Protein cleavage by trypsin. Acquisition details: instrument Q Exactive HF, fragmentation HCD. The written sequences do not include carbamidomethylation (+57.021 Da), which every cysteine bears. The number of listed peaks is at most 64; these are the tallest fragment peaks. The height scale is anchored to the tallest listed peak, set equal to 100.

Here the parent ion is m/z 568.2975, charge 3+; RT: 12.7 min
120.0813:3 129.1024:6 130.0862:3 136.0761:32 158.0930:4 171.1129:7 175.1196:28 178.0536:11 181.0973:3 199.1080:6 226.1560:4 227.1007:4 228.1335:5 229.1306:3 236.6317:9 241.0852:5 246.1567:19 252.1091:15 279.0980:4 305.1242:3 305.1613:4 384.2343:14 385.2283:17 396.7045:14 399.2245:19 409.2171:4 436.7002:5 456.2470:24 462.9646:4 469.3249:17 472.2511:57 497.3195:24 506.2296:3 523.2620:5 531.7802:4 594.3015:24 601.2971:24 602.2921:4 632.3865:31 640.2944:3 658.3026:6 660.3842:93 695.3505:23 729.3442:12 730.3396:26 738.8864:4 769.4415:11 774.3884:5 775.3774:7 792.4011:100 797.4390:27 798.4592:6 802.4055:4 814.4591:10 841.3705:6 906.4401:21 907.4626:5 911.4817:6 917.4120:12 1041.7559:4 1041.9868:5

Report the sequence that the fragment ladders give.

Precursor m/z = 568.2975, charge = 3+, neutral mass = 1701.871 Da.

The y-ion series, read from the C-terminus, with a start of 19.018 (water plus a proton):
y1 175.1196: +156.1018 = R
y3 409.2171: +234.0975 = possibly A + Y, or F + S, or H + P
y4 523.2620: +114.0449 = N
y5 594.3015: +71.0395 = A
y6 695.3505: +101.0490 = T
y7 792.4011: +97.0506 = P
y8 906.4401: +114.0390 = N
Last y -> MH+ (whole peptide): 796.44 = residues left unassigned

b series, read from the N-terminus, starting from a proton (1.007):
b ion 384.2343: +383.2270 = residues left unassigned
b ion 497.3195: +113.0852 = L/I
b ion 660.3842: +163.0647 = Y
b ion 797.4390: +137.0548 = H
b ion 911.4817: +114.0427 = N

Result: {383.2270}LYHNPTAN{234.0975}R, incomplete where a mass is shown. L is written for L/I.

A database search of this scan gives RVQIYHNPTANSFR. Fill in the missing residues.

RVQ weighs 383.228, for the gap of 383.2270.
SF weighs 234.100, for the gap of 234.0975.
Peptide mass: 1701.870 Da (calculated).

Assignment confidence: very strong
Peak identities:
mz,ion
120.08,imm. F
136.08,imm. Y
158.09,y1-NH3
171.11,internal-PT-CO
175.12,y1
181.10,internal-PT-H2O
199.11,internal-PT
228.13,internal-VQ
252.11,internal-HN
305.16,y2-NH3
384.23,b3
396.70,y7^2+
399.22,b6^2+
409.22,y3
456.25,b7^2+
469.32,a4
497.32,b4
506.23,y4-NH3
523.26,y4
594.30,y5
632.39,a5
660.38,b5
695.35,y6
769.44,a6
774.39,y7-H2O
775.38,y7-NH3
792.40,y7
797.44,b6
906.44,y8
911.48,b7